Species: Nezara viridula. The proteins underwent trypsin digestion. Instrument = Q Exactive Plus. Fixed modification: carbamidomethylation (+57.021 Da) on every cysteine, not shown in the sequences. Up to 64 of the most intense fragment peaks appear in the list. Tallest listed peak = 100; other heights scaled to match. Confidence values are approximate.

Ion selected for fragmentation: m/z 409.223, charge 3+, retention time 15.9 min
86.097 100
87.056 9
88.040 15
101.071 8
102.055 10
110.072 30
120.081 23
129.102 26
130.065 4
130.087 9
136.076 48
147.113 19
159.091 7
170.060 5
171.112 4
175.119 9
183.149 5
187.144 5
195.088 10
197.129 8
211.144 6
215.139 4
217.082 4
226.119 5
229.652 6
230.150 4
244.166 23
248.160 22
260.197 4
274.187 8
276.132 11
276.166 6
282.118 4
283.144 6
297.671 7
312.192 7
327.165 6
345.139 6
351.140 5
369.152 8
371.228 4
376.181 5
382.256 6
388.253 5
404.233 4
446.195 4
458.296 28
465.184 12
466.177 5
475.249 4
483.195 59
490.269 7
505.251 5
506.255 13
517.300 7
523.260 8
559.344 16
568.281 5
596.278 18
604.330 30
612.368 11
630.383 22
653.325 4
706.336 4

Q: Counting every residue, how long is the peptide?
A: Its length is 12 residues.

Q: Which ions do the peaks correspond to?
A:
86.097 L/I immonium
87.056 N immonium
110.072 H immonium
129.102 y1-18
130.087 y1-17
147.113 y1
183.149 internal PI-28
187.144 internal IT-28
195.088 b2
197.129 internal IT-18
211.144 internal PI
215.139 internal IT
229.652 y4^2
230.150 y2-18
248.160 y2
282.118 b3
312.192 internal TPI
351.140 b4-18
369.152 b4
458.296 y4
465.184 b5-18
483.195 b5
559.344 y5
568.281 a6
596.278 b6
612.368 y6-18
630.383 y6

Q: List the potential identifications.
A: HGSSNIATPITK
Posterior probability: 99%
Alternatives: none

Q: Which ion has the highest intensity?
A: The peak at m/z 86.097 is the ion L/I immonium, which here means the immonium ion of leucine or isoleucine.

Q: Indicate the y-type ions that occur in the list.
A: y1, y2, y4, y5 and y6.

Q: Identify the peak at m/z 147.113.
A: The ion at m/z 147.113 is y1, corresponding to the last residue (K), charge 1+.

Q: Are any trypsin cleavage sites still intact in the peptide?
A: It has none.